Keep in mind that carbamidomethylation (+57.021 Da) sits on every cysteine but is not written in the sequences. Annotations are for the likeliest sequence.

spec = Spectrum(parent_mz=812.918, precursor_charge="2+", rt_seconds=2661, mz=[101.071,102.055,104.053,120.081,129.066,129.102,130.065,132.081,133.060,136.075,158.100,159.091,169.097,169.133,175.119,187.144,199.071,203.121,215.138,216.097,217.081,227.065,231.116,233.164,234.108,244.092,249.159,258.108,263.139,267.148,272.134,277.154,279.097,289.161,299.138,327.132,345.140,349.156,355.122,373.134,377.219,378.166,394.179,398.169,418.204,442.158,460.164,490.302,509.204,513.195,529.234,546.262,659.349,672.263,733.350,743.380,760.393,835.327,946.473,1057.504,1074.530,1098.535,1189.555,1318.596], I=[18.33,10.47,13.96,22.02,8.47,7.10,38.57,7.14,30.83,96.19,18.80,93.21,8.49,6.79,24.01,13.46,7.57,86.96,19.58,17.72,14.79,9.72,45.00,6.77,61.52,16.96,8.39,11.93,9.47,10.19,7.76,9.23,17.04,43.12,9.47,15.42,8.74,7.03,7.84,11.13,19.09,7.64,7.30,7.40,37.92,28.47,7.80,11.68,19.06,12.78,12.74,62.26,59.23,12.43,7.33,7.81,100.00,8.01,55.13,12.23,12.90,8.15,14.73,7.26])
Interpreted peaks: 101.071 imm Q, 102.055 imm E, 120.081 imm F, 133.060 y1, 136.075 imm Y, 216.097 y2-H2O, 217.081 y2-NH3, 233.164 a2, 234.108 y2, 733.350 b6, 1098.535 b10-NH3
Peptide call: LFQENTPSVVYITN
Conf.: 0.60
Neutral mass: 1623.821 Da

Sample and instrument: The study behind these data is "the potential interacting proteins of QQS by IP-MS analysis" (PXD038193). Sampled organism(s): Arabidopsis thaliana. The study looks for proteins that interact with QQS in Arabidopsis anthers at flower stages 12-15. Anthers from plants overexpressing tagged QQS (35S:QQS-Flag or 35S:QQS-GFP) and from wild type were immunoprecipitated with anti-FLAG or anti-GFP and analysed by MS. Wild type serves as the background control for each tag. Proteins were digested with trypsin. Mass spectrometer: LTQ. Fragmentation method: HCD.